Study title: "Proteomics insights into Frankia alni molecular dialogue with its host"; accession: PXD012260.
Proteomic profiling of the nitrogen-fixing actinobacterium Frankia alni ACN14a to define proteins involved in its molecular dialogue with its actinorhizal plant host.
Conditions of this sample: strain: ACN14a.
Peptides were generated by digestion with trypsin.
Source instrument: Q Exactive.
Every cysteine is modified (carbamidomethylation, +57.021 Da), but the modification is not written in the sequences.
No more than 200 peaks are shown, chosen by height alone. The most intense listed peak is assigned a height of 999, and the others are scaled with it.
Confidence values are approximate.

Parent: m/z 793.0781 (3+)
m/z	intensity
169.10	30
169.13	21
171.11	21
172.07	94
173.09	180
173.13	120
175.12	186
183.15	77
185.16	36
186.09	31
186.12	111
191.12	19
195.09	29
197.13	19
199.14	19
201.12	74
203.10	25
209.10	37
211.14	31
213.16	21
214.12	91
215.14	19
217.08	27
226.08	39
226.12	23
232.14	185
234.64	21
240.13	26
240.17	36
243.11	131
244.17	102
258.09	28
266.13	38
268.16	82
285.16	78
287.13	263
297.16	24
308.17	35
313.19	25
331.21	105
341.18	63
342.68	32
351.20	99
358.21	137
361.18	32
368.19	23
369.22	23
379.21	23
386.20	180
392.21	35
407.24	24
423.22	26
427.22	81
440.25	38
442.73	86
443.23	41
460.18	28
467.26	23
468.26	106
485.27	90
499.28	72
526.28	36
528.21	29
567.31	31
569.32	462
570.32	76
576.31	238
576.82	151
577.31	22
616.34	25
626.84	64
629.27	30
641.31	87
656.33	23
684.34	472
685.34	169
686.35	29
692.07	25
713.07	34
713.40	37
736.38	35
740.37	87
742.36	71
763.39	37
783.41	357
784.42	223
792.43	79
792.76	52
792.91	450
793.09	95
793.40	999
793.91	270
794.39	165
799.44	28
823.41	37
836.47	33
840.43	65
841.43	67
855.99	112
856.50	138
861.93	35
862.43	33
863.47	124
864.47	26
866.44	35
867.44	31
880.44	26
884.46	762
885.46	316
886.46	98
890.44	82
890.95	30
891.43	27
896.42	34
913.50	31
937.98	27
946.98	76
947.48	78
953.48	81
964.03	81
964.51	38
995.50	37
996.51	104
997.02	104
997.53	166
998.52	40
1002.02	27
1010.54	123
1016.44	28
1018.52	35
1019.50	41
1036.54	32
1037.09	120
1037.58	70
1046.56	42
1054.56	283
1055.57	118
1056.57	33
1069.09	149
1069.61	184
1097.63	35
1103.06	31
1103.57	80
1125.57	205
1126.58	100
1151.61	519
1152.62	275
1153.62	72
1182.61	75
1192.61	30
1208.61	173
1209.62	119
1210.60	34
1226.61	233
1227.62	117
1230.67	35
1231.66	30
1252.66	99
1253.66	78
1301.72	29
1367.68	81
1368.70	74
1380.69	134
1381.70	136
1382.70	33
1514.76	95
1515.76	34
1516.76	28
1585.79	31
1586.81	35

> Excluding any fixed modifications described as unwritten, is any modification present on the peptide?
None.

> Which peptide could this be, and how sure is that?
TANVVLGHAFDTPGITVDTHVGR (99%)

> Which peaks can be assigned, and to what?
- 175.12: y1
- 232.14: y2
- 331.21: y3
- 468.26: y4
- 234.64: y4²⁺
- 569.32: y5
- 285.16: y5²⁺
- 684.34: y6
- 342.68: y6²⁺
- 783.41: y7
- 392.21: y7²⁺
- 884.46: y8
- 442.73: y8²⁺
- 997.53: y9
- 499.28: y9²⁺
- 1054.56: y10
- 1151.61: y11
- 576.31: y11²⁺
- 1252.66: y12
- 626.84: y12²⁺
- 1367.68: y13
- 1514.76: y14
- 1585.79: y15
- 861.93: y16²⁺
- 890.44: y17²⁺
- 946.98: y18²⁺
- 996.51: y19²⁺
- 1103.06: y21²⁺
- 173.09: b2
- 287.13: b3
- 386.20: b4
- 485.27: b5
- 863.47: b9
- 1010.54: b10
- 1125.57: b11
- 1226.61: b12
- 1380.69: b14
- 226.12: y4-NH3²⁺
- 866.44: y8-H2O
- 1036.54: y10-H2O
- 567.31: y11-H2O²⁺
- 937.98: y18-H2O²⁺
- 368.19: b4-H2O
- 467.26: b5-H2O
- 1208.61: b12-H2O
- 358.21: a4
- 171.11: internal LG
- 173.13: internal TV-CO
- 185.16: internal VL-CO
- 186.09: internal AN
- 186.12: internal NV-CO
- 195.09: internal GH
- 197.13: internal IT-H2O
- 199.14: internal VV
- 201.12: internal TV
- 209.10: internal HA
- 213.16: internal VL
- 214.12: internal NV
- 215.14: internal IT
- 217.08: internal DT
- 266.13: internal GHA
- 268.16: internal PGI
- 308.17: internal LGH
- 313.19: internal NVV
- 369.22: internal TPGI
- 379.21: internal LGHA
- 407.24: internal VLGH
- 443.23: y8²⁺+i
- 570.32: y5+i
- 576.82: y11²⁺+i
- 577.31: y11²⁺+2i
- 784.42: y7+i
- 862.43: y16²⁺+i
- 864.47: b9+i
- 867.44: y8-H2O+i
- 885.46: y8+i
- 886.46: y8+2i
- 890.95: y17²⁺+i
- 947.48: y18²⁺+i
- 997.02: y19²⁺+i
- 998.52: y9+i
- 1055.57: y10+i
- 1056.57: y10+2i
- 1126.58: b11+i
- 1152.62: y11+i
- 1153.62: y11+2i
- 1209.62: b12-H2O+i
- 1227.62: b12+i
- 1253.66: y12+i
- 1381.70: b14+i
- 1382.70: b14+2i
- 1515.76: y14+i
- 1516.76: y14+2i